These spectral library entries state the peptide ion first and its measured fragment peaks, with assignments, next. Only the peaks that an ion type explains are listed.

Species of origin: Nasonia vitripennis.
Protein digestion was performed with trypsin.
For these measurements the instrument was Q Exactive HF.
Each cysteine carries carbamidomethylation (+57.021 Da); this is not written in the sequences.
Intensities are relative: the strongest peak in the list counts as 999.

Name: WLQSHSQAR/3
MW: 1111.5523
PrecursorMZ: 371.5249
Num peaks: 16
84.045 187 imm(Q-NH3)
86.097 999 imm(L/I)
101.071 104 imm(Q)
110.071 495 imm(H)
112.087 239 imm(R-NH3)
159.091 508 imm(W)
175.119 555 y_1
272.172 200 a_2
299.655 179 y_5 2+
343.168 168 y_6 2+
398.196 175 y_7-H2O 2+
398.692 330 y_7-NH3 2+
461.247 372 y_4
463.741 194 y_8 2+
598.301 66 y_5
685.338 459 y_6
Estimated probability: 99%

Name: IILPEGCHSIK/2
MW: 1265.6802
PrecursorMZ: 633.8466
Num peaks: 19
102.055 50 imm(E)
110.071 118 imm(H)
129.102 525 y_1-H2O
130.086 85 y_1-NH3
147.113 185 y_1
199.180 804 a_2
227.101 43 internal PE
227.175 999 b_2
340.255 53 b_3
455.212 43 y_8-H2O 2+
464.220 644 y_8 2+
484.282 41 y_4
520.762 214 y_9 2+
581.212 52 internal PEGCH
701.337 128 y_6
830.380 86 y_7
909.424 94 y_8-H2O
927.433 849 y_8
1040.517 233 y_9
Estimated probability: 99%

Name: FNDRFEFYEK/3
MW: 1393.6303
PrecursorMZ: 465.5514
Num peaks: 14
102.055 76 imm(E)
120.081 999 imm(F)
129.102 237 y_1-H2O
130.086 118 y_1-NH3
136.075 440 imm(Y)
147.112 200 y_1
258.144 73 y_2-H2O
276.155 48 y_2
439.221 33 y_3
509.751 17 y_7 2+
567.258 56 y_8 2+
586.281 53 y_4
624.286 187 y_9 2+
809.352 44 b_6
Estimated probability: 99%